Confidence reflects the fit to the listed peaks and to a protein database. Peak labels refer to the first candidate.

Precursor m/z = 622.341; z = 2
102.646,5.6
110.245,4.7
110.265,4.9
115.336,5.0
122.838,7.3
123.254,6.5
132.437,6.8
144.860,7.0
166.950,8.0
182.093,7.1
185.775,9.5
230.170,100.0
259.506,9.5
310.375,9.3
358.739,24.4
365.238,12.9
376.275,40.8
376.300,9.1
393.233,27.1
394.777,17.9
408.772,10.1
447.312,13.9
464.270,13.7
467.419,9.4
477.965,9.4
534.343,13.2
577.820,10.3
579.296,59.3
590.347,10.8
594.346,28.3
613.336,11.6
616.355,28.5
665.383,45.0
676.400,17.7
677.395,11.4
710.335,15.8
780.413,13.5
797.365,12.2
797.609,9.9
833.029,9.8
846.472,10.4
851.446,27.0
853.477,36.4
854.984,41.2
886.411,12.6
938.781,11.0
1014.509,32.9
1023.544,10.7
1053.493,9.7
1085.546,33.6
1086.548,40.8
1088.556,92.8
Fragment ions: y1 +K[TMT6plex] (376.275) | y2 +A (447.312) | y3 +S (534.343) | y4 +M (665.383) | y5 +D (780.413) | y6 +A (851.446) | b1 +[TMT6plex]-Y (393.233) | b2 +A (464.270) | b3 +D (579.296) | b4 +M (710.335) | b5 +S (797.365) | a1 (365.238) | prec-H2O++ (613.336) | whole tag (230.170)
Sequence: [TMT6plex]-YADMSAK[TMT6plex]
Confidence: 99%
Modified residues: a TMT 6/10/11-plex tag on the N-terminus and a TMT 6/10/11-plex tag on K7
Calculated mass: 1242.6684 Da
Bond coverage: 6 of 6
Protein's organism: Felis catus

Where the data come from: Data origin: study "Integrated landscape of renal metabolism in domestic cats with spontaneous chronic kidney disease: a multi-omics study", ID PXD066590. This one is from Felis catus. The sample: material: kidney medulla. Proteins were proteolysed with trypsin. For these measurements the instrument was Orbitrap Fusion Lumos.